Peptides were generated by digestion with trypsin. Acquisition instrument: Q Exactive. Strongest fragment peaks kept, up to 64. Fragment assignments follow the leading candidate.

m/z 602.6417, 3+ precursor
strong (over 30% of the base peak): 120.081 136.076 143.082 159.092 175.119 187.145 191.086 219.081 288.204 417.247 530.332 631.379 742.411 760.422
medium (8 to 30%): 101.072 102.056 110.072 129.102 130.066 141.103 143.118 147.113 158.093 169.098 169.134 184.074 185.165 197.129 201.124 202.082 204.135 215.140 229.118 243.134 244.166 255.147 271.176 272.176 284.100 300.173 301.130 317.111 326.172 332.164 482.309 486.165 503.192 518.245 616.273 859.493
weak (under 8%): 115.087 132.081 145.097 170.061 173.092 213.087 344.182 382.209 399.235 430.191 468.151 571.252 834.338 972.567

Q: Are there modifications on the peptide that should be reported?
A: Modifications to report: none.

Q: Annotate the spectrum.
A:
y1+ +R: 175.119
y2+ +L: 288.204
y3+ +E: 417.247
y4+ +L: 530.332
y5+ +T: 631.379
y6+ +E: 760.422
y7+ +V: 859.493
y8+ +L: 972.567
b2+ +SM: 219.081
b3+ +I: 332.164
b4+ +W: 518.245
b7+ +NSD: 834.338
y1-NH3+: 158.093
y2-NH3+: 271.176
y3-H2O+: 399.235
y6-H2O+: 742.411
a2+: 191.086
int. NS-H2O: 184.074
int. TL-CO: 187.145
int. TL-H2O: 197.129
int. DL-CO: 201.124
int. NS: 202.082
int. TL: 215.140
int. DL: 229.118
int. LE: 243.134
int. IW-CO: 272.176
int. IW: 300.173
int. WN: 301.130
int. NSD: 317.111
int. ETL-H2O: 326.172
int. ETL: 344.182
int. NSDL: 430.191
int. WNSD: 503.192
imm. E: 102.056
imm. W: 159.092

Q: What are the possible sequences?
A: SMIWNSDLVETLELR
P(correct): 99%